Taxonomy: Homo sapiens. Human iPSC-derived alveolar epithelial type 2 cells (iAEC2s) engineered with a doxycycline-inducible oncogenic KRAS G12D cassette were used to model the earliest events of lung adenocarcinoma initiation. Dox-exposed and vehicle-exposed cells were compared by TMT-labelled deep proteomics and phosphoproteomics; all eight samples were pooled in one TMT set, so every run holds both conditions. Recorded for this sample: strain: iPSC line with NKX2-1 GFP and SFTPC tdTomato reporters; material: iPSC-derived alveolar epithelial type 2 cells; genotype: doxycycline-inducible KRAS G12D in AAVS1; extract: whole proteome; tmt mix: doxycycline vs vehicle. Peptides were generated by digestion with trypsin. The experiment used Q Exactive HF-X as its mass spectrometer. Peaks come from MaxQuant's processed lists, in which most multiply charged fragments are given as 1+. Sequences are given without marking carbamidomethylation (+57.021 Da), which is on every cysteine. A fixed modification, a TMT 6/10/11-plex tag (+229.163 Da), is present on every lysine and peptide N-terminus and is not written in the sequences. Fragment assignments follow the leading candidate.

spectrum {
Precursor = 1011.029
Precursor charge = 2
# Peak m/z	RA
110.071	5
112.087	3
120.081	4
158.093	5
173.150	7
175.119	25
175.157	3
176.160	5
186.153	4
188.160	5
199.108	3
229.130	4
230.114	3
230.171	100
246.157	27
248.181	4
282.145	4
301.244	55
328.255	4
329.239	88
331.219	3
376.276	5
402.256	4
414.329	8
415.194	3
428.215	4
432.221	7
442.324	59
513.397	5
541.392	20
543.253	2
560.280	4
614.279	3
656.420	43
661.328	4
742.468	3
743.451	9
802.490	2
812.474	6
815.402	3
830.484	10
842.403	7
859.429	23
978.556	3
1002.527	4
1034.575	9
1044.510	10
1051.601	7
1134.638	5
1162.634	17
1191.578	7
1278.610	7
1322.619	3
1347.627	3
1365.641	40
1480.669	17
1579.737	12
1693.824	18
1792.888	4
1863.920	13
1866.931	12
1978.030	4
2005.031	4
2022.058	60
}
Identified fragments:
ion	m/z
Imm-R-NH3	112.087
Imm-F	120.081
y1-NH3	158.093
y1	175.119
internal-PT	199.108
y2-NH3	229.130
internal-TQ	230.114
cleaved tag	230.171
y2	246.157
a1	301.244
b1	329.239
a2	414.329
y4-NH3	415.194
internal-QPTT	428.215
y4	432.221
b2	442.324
a3	513.397
b3	541.392
y5-NH3	543.253
y5	560.280
internal-PTTQGE	614.279
b4	656.420
y6	661.328
b5	743.451
a6	802.490
b6-H2O	812.474
b6	830.484
y8-NH3	842.403
y8	859.429
parent-NH3²⁺	1002.527
b8	1034.575
y10	1044.510
a9	1134.638
b9	1162.634
y11	1191.578
y12	1278.610
y13-H2O	1347.627
y13	1365.641
y14	1480.669
y15	1579.737
Possible identities:
1. VLVDSSFGQPTTQGEAR - 99%
Formula: C84[13C]4H142N23[15N]O30 | Calculated monoisotopic mass: 2020.0428 Da | Matched intensity: 78% | Backbone bonds with an ion: 14 of 16 | Organism: Homo sapiens | Observed mass: 2020.043 Da